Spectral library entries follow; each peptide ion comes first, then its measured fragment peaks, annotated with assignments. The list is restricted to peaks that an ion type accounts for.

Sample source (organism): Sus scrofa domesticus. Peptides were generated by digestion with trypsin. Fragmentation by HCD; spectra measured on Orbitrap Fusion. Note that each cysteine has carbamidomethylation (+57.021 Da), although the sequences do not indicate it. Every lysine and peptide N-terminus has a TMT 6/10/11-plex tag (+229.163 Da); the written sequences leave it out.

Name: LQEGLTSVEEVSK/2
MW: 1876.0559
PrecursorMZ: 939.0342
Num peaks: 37
187.108 1 int(SV)
230.170 100 tag ion
297.119 1 int(QEG-18)
315.129 2 int(QEG)
315.259 20 a1
343.254 34 b1
359.251 1 y1-17
376.275 30 y1
443.317 4 a2
463.308 31 y2
471.313 21 b2
562.376 17 y3
572.361 12 a3
600.355 20 b3
657.377 21 b4
673.407 2 y4-18
691.418 16 y4
742.466 10 a5
770.460 17 b5
802.453 2 y5-18
820.461 14 y5
853.504 2 b6-18
871.508 11 b6
919.526 6 y6
930.028 12 parent-18(2+)
958.539 11 b7
1006.561 14 y7
1029.612 3 a8
1039.594 4 b8-18
1057.605 5 b8
1107.607 10 y8
1186.650 8 b9
1277.711 10 y10
1315.691 9 b10
1414.760 4 b11
1534.807 2 y12
1535.812 2 y12 iso1
Assignment confidence: firm, 99%

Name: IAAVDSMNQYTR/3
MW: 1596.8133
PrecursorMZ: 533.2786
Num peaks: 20
104.053 7 immonium M
136.076 18 immonium Y
158.092 9 y1-17
175.119 26 y1
230.170 100 tag ion
276.167 8 y2
315.259 8 a1
343.254 15 b1
414.291 19 b2
439.230 9 y3
485.329 43 b3
549.280 5 y4-18
567.288 7 y4
584.397 12 b4
664.306 8 y5-17
681.331 19 y5
699.423 22 b5
768.445 7 b6-18
786.455 10 b6
899.403 5 y7
Assignment confidence: firm, 99%

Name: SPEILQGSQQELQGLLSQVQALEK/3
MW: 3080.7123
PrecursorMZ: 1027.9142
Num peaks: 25
101.071 10 immonium Q
230.170 70 tag ion
299.171 19 int(LQG)
315.167 7 int(SQV)
317.202 21 b1
376.275 100 y1
505.318 52 y2
543.297 22 b3
618.401 28 y3
628.390 8 a4
656.381 50 b4
689.439 32 y4
769.464 46 b5
799.488 9 y5-18
800.472 11 y5-17
817.497 37 y5
897.524 42 b6
916.565 24 y6
954.541 17 b7
1023.570 7 b8-18
1041.580 16 b8
1044.626 9 y7
1114.632 7 y8-17
1131.657 20 y8
1169.634 12 b9
Assignment confidence: firm, 99%